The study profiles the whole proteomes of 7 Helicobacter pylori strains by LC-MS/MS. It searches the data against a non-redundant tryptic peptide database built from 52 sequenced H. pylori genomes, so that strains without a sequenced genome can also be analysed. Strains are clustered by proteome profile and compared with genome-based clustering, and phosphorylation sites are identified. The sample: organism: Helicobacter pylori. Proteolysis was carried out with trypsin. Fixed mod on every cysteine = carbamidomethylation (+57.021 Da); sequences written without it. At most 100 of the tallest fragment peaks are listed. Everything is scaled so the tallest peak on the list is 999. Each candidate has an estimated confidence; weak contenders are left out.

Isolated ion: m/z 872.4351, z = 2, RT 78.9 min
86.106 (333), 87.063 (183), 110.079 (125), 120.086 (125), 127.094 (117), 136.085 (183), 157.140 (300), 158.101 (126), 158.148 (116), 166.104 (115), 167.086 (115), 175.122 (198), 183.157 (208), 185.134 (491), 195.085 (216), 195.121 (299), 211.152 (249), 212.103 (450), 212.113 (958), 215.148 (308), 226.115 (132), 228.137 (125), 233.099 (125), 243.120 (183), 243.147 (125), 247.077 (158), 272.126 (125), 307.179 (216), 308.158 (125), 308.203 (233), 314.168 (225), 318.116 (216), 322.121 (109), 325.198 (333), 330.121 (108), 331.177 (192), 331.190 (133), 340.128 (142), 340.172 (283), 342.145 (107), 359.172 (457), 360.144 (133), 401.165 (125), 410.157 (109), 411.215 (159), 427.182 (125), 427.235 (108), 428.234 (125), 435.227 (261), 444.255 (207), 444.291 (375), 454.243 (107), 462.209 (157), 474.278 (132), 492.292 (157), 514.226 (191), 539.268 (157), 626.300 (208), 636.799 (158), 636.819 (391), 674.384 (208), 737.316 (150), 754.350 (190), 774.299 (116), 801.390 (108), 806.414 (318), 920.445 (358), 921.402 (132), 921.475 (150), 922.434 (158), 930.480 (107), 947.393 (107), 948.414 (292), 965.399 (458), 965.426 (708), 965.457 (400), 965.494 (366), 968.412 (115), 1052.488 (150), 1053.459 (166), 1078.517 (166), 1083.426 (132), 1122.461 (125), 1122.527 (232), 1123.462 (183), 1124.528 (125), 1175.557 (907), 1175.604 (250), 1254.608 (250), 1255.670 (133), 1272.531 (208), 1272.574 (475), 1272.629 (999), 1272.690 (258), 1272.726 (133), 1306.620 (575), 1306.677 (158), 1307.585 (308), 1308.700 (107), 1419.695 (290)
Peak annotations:
1272.629  y11
359.172  int. PNF
965.457  y8
636.819  y11 2+
325.198  b3
948.414  y8-NH3
1419.695  y12
340.172  int. PNQ
1175.604  y10
1254.608  y11-H2O
211.152  b2
308.203  int. PPI
307.179  b3-H2O
183.157  a2
626.300  y5
175.122  y1
514.226  int. PNQSS
754.350  y6
1078.517  y9
539.268  y4
737.316  y6-NH3
1255.670  y11-NH3
272.126  y2-NH3
308.158  b3-NH3
454.243  b4-H2O
Best hit: IPNFPPIPNQSSYNR [99%]
Modified residues: none | Elemental formula: C79H118N22O23 | Matched intensity: 28% | Bonds covered: 10 of 14 | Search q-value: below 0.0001 | Protein's organism: Helicobacter pylori | Measured neutral mass: 1742.856 Da